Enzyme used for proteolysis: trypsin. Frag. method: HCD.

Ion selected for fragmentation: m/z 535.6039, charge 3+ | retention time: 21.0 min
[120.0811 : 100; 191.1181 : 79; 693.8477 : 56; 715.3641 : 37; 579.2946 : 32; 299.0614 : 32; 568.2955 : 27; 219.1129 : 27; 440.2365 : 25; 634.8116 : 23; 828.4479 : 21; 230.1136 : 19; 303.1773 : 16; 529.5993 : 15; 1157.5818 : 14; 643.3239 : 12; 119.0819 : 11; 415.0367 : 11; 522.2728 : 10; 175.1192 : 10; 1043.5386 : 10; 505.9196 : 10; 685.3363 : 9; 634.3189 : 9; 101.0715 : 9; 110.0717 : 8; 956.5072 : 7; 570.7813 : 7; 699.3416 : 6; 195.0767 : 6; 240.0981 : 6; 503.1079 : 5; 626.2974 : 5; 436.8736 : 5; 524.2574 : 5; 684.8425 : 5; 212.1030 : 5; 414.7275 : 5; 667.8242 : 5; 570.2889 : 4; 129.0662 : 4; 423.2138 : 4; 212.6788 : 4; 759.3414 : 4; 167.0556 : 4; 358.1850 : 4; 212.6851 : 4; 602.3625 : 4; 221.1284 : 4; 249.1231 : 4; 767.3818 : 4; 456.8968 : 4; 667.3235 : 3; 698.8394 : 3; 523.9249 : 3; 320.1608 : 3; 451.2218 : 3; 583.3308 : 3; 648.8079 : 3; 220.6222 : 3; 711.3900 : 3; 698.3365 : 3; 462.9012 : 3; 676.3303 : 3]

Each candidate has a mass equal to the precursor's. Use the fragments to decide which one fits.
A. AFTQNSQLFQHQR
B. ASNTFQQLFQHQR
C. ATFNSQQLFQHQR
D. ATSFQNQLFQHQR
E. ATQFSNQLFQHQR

AFTQNSQLFQHQR, listed as A. In terms of matched b and y ions, the counts are 19 for A, 11 for B, 13 for C, 11 for D and 13 for E.

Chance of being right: 99%
Peak assignments:
101.07,imm. Q
110.07,imm. H
120.08,imm. F
175.12,y1
191.12,a2
212.10,int(TQ-H2O)
219.11,b2
220.62,y3^2+
221.13,int(FT-CO)
230.11,int(TQ)
249.12,int(FT)
303.18,y2
320.16,b3
358.19,y5^2+
414.73,y6^2+
423.21,y3-NH3
440.24,y3
462.90,y11^3+
522.27,y8^2+
529.60,precursor-H2O^3+
568.30,y4
570.29,y9-H2O^2+
570.78,y9-NH3^2+
579.29,y9^2+
634.32,y10-H2O^2+
634.81,y10-NH3^2+
643.32,y10^2+
684.84,y11-H2O^2+
685.34,y11-NH3^2+
693.85,y11^2+
698.34,y5-NH3
715.36,y5
759.34,b7-H2O
767.38,y12^2+
828.45,y6
956.51,y7
1043.54,y8
1157.58,y9